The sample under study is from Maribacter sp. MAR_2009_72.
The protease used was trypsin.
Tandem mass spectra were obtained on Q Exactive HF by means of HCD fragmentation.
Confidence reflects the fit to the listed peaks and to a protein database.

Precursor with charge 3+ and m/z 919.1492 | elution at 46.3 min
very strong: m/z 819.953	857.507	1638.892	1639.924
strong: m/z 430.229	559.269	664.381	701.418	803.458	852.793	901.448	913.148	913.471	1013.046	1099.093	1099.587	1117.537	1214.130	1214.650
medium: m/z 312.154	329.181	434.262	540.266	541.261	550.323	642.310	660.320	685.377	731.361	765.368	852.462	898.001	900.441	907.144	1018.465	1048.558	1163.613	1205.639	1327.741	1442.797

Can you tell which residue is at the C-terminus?
Lysine (K).

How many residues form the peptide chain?
Peptide length = 27 residues.

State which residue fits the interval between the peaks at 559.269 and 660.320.
A residue mass of 101.048, that of threonine (T), matches the observed gap of 101.051.

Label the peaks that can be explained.
- 434.262: y4
- 701.418: y7
- 857.507: y9
- 550.323: y11++
- 1327.741: y13
- 664.381: y13++
- 1442.797: y14
- 1638.892: y16
- 819.953: y16++
- 898.001: y18++
- 1013.046: y20++
- 1048.558: y21++
- 1099.093: y22++
- 1163.613: y23++
- 1214.130: y24++
- 329.181: b3
- 430.229: b4
- 559.269: b5
- 660.320: b6
- 731.361: b7
- 1018.465: b10
- 1117.537: b11
- 312.154: b3-NH3
- 541.261: b5-H2O
- 642.310: b6-H2O
- 913.148: parent-H2O+++
- 913.471: parent-NH3+++
- 540.266: int(PVDLD)
- 1099.587: y22++ 13C

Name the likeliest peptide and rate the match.
EAKTETATEGVPVDLDNKGVGPITSVK 0.99

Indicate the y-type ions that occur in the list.
y4, y7, y9, y11, y13, y14, y16, y18, y20, y21, y22, y23 and y24.